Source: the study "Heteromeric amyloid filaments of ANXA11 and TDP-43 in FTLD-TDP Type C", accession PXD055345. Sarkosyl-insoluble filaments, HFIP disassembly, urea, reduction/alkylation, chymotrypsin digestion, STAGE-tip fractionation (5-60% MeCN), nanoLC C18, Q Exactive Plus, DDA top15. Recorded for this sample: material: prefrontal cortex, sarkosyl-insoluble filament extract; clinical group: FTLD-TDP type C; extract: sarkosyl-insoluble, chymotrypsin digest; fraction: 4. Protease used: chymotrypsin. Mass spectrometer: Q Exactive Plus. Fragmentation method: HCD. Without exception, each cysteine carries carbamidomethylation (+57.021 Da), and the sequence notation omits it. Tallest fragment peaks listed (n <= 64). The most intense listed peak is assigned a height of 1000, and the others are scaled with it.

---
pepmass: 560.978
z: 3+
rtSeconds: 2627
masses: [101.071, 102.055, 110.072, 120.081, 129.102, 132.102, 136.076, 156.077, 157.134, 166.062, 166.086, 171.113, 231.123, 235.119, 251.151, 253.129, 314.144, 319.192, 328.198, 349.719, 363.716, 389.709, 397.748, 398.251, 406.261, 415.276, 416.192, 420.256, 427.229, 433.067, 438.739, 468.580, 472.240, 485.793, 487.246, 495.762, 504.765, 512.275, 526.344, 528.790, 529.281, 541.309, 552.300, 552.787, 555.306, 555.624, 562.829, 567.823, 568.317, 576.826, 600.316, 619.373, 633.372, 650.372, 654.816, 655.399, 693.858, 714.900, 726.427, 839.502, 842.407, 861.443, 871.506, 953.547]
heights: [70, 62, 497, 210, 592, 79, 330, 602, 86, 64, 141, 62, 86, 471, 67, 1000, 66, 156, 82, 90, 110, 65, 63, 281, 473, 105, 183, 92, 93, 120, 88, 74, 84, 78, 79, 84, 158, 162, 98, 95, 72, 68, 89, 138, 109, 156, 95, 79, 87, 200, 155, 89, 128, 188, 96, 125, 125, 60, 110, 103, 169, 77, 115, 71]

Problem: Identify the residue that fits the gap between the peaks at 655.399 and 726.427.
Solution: The peaks are 71.028 apart, matching alanine (A) with residue mass 71.037.

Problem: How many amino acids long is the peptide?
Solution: The peptide has 15 residues.

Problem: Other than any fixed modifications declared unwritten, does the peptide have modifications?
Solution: No modification to report.

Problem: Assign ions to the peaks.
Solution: 253.13 (y2); 156.08 (y1); 110.07 (Imm-H); 235.12 (y2-H2O); 136.08 (Imm-Y); 398.25 (b3); 576.83 (b11²⁺); 416.19 (y3); 842.41 (y8); 319.19 (b5-H2O²⁺); 600.32 (y5); 633.37 (b12²⁺); 655.40 (b5); 363.72 (b6²⁺); 726.43 (b6); 555.31 (prec-NH3³⁺); 839.50 (b7); 526.34 (b4); 420.26 (b7²⁺); 568.32 (b11-NH3²⁺); 328.20 (b5²⁺); 567.82 (b11-H2O²⁺); 529.28 (y4); 953.55 (b9); 101.07 (Imm-Q); 541.31 (b10²⁺); 314.14 (internal GGQA); 171.11 (internal LG); 102.06 (Imm-E); 714.90 (b13²⁺)

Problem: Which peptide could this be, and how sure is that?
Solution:
1. RIQKEALGGQALYPH (prob. 99%)

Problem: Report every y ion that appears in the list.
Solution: y1, y2, y3, y4, y5 and y8.

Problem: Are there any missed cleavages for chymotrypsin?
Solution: Yes, 2: after L7 and L12.

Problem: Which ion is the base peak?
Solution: Ion: y2. m/z: 253.129. Corresponds to the last 2 residues (PH), charge 1+.